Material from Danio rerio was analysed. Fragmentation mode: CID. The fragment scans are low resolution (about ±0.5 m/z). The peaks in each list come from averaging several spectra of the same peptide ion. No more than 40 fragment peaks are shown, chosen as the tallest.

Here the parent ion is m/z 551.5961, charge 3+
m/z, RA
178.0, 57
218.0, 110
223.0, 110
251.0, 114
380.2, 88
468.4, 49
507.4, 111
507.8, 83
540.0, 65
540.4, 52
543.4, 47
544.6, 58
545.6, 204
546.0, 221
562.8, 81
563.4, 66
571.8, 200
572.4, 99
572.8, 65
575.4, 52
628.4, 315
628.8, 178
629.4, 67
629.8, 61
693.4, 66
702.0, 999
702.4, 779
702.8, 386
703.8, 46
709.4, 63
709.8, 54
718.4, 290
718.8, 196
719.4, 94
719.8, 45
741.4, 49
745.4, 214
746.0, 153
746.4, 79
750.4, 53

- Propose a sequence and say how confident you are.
  - YSFIENHGC[+57.0215]LVDAK (firm)

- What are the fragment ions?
  218.0 -> y2 | 223.0 -> a2 | 251.0 -> b2 | 380.2 -> b3-H2O | 507.4 -> y9^2+ | 562.8 -> y10-H2O^2+ | 571.8 -> y10^2+ | 628.4 -> y11^2+ | 702.0 -> y12^2+ | 718.4 -> b12^2+

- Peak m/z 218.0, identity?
  At m/z 218.0 the ion is y2, which denotes the last 2 residues (AK), charge 1+.

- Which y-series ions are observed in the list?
  y2, y9, y10, y11 and y12.

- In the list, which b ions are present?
  b2 and b12.